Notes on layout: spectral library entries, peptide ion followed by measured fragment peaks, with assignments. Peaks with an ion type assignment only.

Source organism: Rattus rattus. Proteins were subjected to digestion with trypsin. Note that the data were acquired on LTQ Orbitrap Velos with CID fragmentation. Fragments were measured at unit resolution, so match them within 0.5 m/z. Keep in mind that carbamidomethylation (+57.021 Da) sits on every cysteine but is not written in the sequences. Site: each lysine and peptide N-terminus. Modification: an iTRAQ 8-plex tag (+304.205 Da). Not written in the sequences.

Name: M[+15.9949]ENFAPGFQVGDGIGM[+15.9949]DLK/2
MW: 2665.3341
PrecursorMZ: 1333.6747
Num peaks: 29
451.3 15 y1
564.4 44 y2
695.6 14 b3
814.6 15 a4
842.5 30 b4
843.5 11 b4 isotope
883.6 12 y5
885.6 9 a5
913.5 91 b5
914.5 37 b5 isotope
1053.7 80 y7
1054.7 38 y7 isotope
1150.6 10 y8-18
1214.6 11 b8
1225.7 22 y9
1226.7 10 y9 isotope
1342.6 9 b9
1441.7 25 b10
1442.7 18 b10 isotope
1613.7 100 b12
1614.7 70 b12 isotope
1735.8 9 y14-18
1736.8 12 y14-17
1753.8 100 y14
1754.9 91 y14 isotope
1783.8 16 b14
1784.8 19 b14 isotope
1824.9 16 y15
1825.9 14 y15 isotope
Confidence in the match: 99%

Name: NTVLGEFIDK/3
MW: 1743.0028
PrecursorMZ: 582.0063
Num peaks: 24
340.3 7 y3^2+
395.4 7 b5^2+
413.8 12 y4^2+
419.4 7 b1
451.4 100 y1
452.4 11 y1 isotope
459.7 21 b6^2+
533.3 42 b7^2+
548.4 17 y2-18
549.3 5 y2-18 isotope
589.9 15 b8^2+
619.5 42 b3
620.4 5 b3 isotope
661.5 5 y3-18
679.5 71 y3
680.7 10 y3 isotope
732.5 36 b4
789.6 13 b5
826.6 18 y4
918.6 98 b6
919.6 9 b6 isotope
1012.7 5 y6
1065.7 47 b7
1066.7 5 b7 isotope
Confidence in the match: 99%

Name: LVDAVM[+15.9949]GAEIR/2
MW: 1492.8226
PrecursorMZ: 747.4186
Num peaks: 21
288.3 32 y2
390.4 17 a1
418.4 85 b1
419.4 12 b1 isotope
517.4 41 b2
518.4 9 b2 isotope
545.3 15 y5
632.5 100 b3
633.5 20 b3 isotope
703.6 20 b4
704.5 9 b4 isotope
802.6 29 b5
862.5 62 y8
863.5 22 y8 isotope
949.6 10 b6
977.6 39 y9
1076.6 62 y10
1189.7 58 b9-17
1190.6 34 b9-17 isotope
1206.6 20 b9
1207.6 15 b9 isotope
Confidence in the match: 99%

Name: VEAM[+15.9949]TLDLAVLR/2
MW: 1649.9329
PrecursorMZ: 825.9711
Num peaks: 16
404.4 52 b1
405.4 7 b1 isotope
533.4 38 b2
571.5 100 y5
572.5 29 y5 isotope
604.4 20 b3
900.7 19 y8
901.7 11 y8 isotope
1080.7 37 b7
1081.6 23 b7 isotope
1118.7 18 y10
1119.7 13 y10 isotope
1247.7 30 y11
1248.7 24 y11 isotope
1346.8 26 b10-17
1347.7 24 b10-17 isotope
Confidence in the match: 99%

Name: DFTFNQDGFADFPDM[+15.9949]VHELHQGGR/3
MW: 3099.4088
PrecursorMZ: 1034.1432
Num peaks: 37
417.4 14 y4
420.3 36 b1
467.4 19 y8^2+
554.3 50 y5
555.3 14 y5 isotope
567.3 18 b2
590.5 17 y10^2+
650.4 12 b3-18 or y6-17
667.4 65 y6
696.4 16 y12^2+
770.1 72 y13^2+
796.4 67 y7
797.5 28 y7 isotope
815.6 23 b4
929.5 18 b5
930.6 11 b5 isotope
933.6 91 y8
934.6 33 y8 isotope
965.3 52 y17^2+
1057.6 19 b6
1172.6 90 b7
1173.6 47 b7 isotope
1218.0 14 b18^2+
1229.6 19 b8
1230.6 19 b8 isotope
1341.4 24 y23^2+
1376.6 16 b9
1391.6 35 y12
1392.6 23 y12 isotope
1447.7 14 b10
1448.7 12 b10 isotope
1538.7 13 y13
1562.7 100 b11
1563.7 73 b11 isotope
1709.7 35 b12
1710.7 29 b12 isotope
1921.8 12 b14
Confidence in the match: 99%